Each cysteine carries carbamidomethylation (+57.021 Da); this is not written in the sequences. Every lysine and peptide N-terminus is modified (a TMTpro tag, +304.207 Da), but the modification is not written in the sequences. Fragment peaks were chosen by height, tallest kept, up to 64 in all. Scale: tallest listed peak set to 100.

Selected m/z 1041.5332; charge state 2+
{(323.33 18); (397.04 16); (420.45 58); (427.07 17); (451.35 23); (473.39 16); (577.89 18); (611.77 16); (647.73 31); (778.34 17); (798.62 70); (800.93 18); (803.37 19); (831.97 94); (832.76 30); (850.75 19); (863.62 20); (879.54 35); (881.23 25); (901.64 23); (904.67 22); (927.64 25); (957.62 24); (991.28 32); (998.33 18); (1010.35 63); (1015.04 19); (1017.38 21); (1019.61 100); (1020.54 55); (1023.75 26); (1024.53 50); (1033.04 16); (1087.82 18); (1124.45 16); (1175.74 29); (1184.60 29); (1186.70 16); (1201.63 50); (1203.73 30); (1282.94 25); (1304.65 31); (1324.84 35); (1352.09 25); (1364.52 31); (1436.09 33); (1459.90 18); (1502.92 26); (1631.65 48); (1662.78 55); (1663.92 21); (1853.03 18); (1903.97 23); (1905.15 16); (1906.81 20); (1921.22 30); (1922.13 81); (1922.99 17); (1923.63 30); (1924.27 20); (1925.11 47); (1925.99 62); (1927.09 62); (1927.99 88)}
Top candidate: DINAYNGETPTEK plus a sodium ion in place of a proton (+21.982 Da), site not determined
Certainty: strong, 90%
Measured neutral mass: 2081.052 Da
Assigned peaks:
{(323.33 18) ?; (397.04 16) ?; (420.45 58) b1; (427.07 17) ?; (451.35 23) y1; (473.39 16) ?; (577.89 18) ?; (611.77 16) ?; (647.73 31) ?; (778.34 17) y4; (798.62 70) ?; (800.93 18) ?; (803.37 19) ?; (831.97 94) y12^2; (832.76 30) ?; (850.75 19) ?; (863.62 20) b5-H2O; (879.54 35) y5; (881.23 25) ?; (901.64 23) ?; (904.67 22) ?; (927.64 25) ?; (957.62 24) ?; (991.28 32) ?; (998.33 18) ?; (1010.35 63) ?; (1015.04 19) ?; (1017.38 21) ?; (1019.61 100) ?; (1020.54 55) ?; (1023.75 26) ?; (1024.53 50) ?; (1033.04 16) ?; (1087.82 18) y7; (1124.45 16) ?; (1175.74 29) ?; (1184.60 29) y8-NH3; (1186.70 16) b8-NH3; (1201.63 50) y8; (1203.73 30) b8; (1282.94 25) ?; (1304.65 31) b9; (1324.84 35) ?; (1352.09 25) ?; (1364.52 31) y9; (1436.09 33) ?; (1459.90 18) ?; (1502.92 26) b11; (1631.65 48) b12; (1662.78 55) y12; (1663.92 21) y12 iso1; (1853.03 18) ?; (1903.97 23) ?; (1905.15 16) ?; (1906.81 20) ?; (1921.22 30) ?; (1922.13 81) ?; (1922.99 17) ?; (1923.63 30) ?; (1924.27 20) ?; (1925.11 47) ?; (1925.99 62) ?; (1927.09 62) ?; (1927.99 88) ?}

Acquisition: Taxon: Mus musculus. Mouse liver proteins digested with trypsin, peptides labelled with TMTpro 16-plex, pooled 1:1 across channels, C18 SPE; Orbitrap Eclipse LC-MS with hrMS2, SPS-MS3 or RTS-MS3 acquisition, with or without FAIMS. Sample details: material: liver; mixed channels: liver from 8 mouse strains (129S1/SvImJ, A/J, C57BL/6J, CAST/EiJ, NOD/ShiLtJ, NZO/HlLtJ, PWK/PhJ, WSB/EiJ). Digest: trypsin. The measurements used Orbitrap Eclipse as the mass spectrometer and CID for fragmentation. Fragments were measured at unit resolution, so match them within 0.5 m/z.